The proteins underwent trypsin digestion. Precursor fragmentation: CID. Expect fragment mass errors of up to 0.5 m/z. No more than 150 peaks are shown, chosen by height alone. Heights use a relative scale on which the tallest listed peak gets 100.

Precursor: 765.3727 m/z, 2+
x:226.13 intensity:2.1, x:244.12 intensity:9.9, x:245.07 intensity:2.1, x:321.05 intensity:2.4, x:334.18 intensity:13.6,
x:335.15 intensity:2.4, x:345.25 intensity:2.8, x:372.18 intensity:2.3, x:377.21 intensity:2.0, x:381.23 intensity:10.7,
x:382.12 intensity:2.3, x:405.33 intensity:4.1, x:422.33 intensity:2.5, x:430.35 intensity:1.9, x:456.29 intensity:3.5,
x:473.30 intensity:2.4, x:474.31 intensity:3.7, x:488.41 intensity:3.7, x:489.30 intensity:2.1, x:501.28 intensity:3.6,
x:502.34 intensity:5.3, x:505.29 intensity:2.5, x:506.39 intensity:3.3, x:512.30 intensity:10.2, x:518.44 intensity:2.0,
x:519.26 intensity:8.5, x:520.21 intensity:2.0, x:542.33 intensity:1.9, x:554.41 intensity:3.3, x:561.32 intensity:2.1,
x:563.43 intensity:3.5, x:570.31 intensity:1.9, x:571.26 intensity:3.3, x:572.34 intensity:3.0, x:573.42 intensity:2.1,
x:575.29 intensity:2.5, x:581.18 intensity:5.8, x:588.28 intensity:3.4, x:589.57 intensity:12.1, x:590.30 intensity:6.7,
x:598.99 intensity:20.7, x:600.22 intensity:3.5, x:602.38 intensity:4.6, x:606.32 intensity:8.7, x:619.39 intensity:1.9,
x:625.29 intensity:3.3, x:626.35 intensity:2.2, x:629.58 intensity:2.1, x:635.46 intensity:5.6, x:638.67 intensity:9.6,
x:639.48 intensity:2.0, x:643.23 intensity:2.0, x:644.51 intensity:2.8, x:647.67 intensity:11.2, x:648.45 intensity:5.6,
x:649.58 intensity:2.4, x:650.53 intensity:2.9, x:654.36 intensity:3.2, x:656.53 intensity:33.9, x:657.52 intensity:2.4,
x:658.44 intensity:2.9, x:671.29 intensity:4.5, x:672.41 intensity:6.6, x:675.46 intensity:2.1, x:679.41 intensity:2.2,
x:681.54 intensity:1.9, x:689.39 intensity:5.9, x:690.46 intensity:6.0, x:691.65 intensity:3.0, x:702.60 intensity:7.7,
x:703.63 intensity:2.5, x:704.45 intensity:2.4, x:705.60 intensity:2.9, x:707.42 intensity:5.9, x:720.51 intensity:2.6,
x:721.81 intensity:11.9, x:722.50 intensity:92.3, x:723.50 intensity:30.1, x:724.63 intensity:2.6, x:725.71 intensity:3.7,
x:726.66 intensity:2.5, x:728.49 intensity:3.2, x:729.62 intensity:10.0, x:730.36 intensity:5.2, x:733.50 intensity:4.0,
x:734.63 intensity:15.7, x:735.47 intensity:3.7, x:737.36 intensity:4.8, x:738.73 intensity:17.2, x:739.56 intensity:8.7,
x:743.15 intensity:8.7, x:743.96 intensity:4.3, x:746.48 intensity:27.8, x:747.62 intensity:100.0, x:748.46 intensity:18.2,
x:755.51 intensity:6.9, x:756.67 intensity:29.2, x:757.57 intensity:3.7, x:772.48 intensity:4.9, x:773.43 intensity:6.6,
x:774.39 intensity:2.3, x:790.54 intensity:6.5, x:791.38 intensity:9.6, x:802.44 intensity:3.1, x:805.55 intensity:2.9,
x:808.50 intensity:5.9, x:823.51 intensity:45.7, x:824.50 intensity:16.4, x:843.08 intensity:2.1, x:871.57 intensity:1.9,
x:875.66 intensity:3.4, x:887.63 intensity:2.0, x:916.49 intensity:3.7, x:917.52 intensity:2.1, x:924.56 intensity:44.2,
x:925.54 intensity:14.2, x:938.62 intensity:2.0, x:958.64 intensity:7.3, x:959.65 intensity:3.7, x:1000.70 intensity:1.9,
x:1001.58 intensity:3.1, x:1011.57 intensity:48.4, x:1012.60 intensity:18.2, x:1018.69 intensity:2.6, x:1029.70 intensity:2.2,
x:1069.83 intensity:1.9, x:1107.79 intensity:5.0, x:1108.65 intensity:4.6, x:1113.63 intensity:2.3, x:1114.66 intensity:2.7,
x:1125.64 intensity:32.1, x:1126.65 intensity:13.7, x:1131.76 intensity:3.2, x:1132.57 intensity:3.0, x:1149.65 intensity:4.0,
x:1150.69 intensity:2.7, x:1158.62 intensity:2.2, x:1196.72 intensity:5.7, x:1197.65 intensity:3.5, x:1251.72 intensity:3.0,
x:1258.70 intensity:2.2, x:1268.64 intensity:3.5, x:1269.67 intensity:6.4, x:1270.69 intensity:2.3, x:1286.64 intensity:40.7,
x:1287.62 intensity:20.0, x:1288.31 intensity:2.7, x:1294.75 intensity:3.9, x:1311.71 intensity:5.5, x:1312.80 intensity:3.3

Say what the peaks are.
| m/z | ion |
|---|---|
| 722.50 | y6 |
| 1011.57 | y9 |
| 823.51 | y7 |
| 924.56 | y8 |
| 1286.64 | b12 |
| 656.53 | y12(2+) |
| 1125.64 | y10 |
| 723.50 | y6 13C |
| 756.67 | p-H2O(2+) |
| 598.99 | y11(2+) |
| 1287.62 | b12 13C |
| 1012.60 | y9 13C |
| 824.50 | y7 13C |
| 925.54 | y8 13C |
| 1126.65 | y10 13C |
| 334.18 | b3 |
| 381.23 | y3 |
| 512.30 | y4 |
| 244.12 | y2 |
| 791.38 | b8-NH3 |
| 606.32 | b6 |
| 519.26 | b5 |
| 1269.67 | b12-NH3 |
| 707.42 | b7 |
| 689.39 | b7-H2O |
| 1196.72 | y11 |
| 1311.71 | y12 |
| 1149.65 | b11 |
| 501.28 | b5-H2O |
| 1197.65 | y11 13C |
| 1268.64 | b12-H2O |
| 588.28 | b6-H2O |
| 1312.80 | y12 13C |
| 1001.58 | b10-NH3 |
| 1150.69 | b11 13C |
| 382.12 | y3 13C |
| 1270.69 | b12-NH3 13C |
| 377.21 | a4 |
| 520.21 | b5 13C |

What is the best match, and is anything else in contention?
1) AFDANSTTPIMHPK - high, 99%

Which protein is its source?
Glutamate synthase (NADPH/NADH) small chain (SAMN02745229_00054, A0A1M5PPK3, Butyrivibrio fibrisolvens), residues 271 to 284.